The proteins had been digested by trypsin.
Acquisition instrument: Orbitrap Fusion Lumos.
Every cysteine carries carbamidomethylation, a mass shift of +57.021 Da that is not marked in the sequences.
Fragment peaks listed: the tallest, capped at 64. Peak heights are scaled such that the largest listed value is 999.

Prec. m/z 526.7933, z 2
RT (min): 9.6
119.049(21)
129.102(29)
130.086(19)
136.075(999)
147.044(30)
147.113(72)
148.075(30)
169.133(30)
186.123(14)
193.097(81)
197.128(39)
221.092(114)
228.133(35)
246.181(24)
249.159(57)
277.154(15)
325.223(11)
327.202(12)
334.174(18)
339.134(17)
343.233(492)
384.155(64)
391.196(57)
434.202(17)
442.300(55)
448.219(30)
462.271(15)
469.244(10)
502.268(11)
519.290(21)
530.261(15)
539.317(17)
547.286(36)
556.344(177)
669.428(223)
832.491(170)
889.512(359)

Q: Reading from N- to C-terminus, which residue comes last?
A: Lysine (K).

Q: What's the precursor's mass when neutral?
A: Evaluating 2 × (m/z − 1.00728) gives 1051.572 Da.

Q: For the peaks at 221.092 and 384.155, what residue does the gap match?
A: The distance between the peaks is 163.063, which fits the residue mass of tyrosine (Y), 163.063.

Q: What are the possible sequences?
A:
1) YGYLNVPVK (0.99)

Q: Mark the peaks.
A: y1 (147.113); y2 (246.181); y3 (343.233); y4 (442.300); y5 (556.344); y6 (669.428); y7 (832.491); y8 (889.512); b2 (221.092); b3 (384.155); y1-18 (129.102); y1-17 (130.086); y3-18 (325.223); y5-17 (539.317); a2 (193.097); int. VP-28 (169.133); int. VP (197.128); int. LN (228.133); int. YL-28 (249.159); int. YL (277.154); int. LNV (327.202); int. GYL (334.174); int. YLN (391.196); int. GYLN (448.219); imm Y (136.075)

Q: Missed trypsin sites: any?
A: None present.